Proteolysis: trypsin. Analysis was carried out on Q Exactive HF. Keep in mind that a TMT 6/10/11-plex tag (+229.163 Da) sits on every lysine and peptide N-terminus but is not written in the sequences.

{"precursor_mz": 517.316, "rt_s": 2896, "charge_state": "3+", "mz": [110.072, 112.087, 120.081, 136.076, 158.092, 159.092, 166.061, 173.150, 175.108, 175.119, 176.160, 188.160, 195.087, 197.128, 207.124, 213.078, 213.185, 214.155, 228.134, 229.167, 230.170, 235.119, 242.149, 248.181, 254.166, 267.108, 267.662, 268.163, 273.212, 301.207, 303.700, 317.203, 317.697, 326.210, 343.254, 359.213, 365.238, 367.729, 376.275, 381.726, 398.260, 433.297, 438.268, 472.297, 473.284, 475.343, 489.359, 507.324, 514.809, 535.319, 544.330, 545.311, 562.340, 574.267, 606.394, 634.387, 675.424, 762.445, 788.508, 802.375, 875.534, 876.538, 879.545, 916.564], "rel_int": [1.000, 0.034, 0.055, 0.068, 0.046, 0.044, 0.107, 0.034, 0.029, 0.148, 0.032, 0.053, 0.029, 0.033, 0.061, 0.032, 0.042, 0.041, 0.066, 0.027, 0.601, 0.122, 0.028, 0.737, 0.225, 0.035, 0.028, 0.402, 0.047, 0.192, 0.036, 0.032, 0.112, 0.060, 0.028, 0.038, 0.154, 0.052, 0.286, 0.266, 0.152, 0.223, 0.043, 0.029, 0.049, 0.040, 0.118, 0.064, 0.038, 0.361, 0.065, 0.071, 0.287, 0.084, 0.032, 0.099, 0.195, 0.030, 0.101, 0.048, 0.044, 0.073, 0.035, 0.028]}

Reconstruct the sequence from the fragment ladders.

The 3+ precursor ion, m/z 517.316, has neutral mass 1548.926 Da.

y ladder, read from the C-terminal end, beginning with water plus a proton (19.018):
y1 376.275: +357.257 = K(+229.16)
y2 433.297: +57.022 = G
y3 562.340: +129.043 = E
y4 675.424: +113.084 = L/I
y5 788.508: +113.084 = L/I
y6 916.564: +128.056 = Q
Remainder from the last y ion to MH+: 633.37 = a gap, left open

b ladder from the N-terminus, baseline proton = 1.007:
b1 301.207: +300.200 = A with the terminal +229.16
b2 398.260: +97.053 = P
b3 535.319: +137.059 = H
b4 634.387: +99.068 = V
b5 762.445: +128.058 = Q
b6 875.534: +113.089 = L/I

Peptide matched to the spectrum: APHVQLIEGK, computed mass 1548.939 Da. The masses do not tell L from I, so that choice is not read from the ladders.

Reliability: 99%
Fragment matches: imm. H 110.072; int(PH-CO) 207.124; int(QL-CO) 214.155; int(VQ) 228.134; whole tag 230.170; int(PH) 235.119; int(QL) 242.149; b3++ 268.163; a1 273.212; b1 301.207; b4++ 317.697; y1 376.275; b5++ 381.726; b2 398.260; y2 433.297; b6++ 438.268; a3 507.324; b3 535.319; y3-H2O 544.330; y3-NH3 545.311; y3 562.340; a4 606.394; b4 634.387; y4 675.424; b5 762.445; y5 788.508; b6 875.534; y6 916.564